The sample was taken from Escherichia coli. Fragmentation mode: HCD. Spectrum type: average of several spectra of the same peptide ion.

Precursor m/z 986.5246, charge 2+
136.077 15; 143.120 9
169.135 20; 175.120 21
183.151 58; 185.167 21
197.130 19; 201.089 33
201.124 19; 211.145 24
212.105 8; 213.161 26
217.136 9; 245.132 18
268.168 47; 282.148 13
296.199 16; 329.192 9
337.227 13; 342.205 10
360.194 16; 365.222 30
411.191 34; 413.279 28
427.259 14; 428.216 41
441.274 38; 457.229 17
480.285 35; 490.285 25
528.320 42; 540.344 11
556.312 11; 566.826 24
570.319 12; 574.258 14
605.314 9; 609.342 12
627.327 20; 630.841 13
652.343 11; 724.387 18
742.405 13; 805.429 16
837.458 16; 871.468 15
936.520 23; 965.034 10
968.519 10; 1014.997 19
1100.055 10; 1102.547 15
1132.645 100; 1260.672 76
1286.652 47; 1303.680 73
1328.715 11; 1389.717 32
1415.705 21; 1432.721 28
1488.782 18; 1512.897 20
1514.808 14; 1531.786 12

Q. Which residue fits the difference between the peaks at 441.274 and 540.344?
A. The distance between the peaks is 99.070, which fits the residue mass of valine (V), 99.068.

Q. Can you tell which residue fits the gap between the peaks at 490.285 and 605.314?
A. Gap of 115.029 observed, consistent with residue mass 115.027 for aspartate (D).

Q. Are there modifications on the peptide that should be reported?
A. Yes. Mods: carbamylation on T8.

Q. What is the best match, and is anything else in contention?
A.
1. LVDIVEPT(carb)EKTVDALMR: 99%

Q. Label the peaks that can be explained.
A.
  1303.680 y11
  1286.652 y11-NH3
  441.274 b4
  413.279 a4
  1432.721 y12
  213.161 b2
  490.285 y4
  185.167 a2
  1415.705 y12-NH3
  175.120 y1
  457.229 DIVE internal
  805.429 y7
  427.259 VDIV internal
  1531.786 y13
  652.343 y11^2
  540.344 b5
  342.205 IVE internal
  605.314 y5

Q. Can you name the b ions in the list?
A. b2, b4 and b5.

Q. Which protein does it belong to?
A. Small ribosomal subunit protein uS10 (rpsJ, P0A7R5), residues 73 to 89.

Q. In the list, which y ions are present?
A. y1, y4, y5, y7, y11, y12 and y13.

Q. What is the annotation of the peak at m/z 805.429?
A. The ion observed at m/z 805.429 is y7. It represents the last 7 residues (TVDALMR), charge 1+.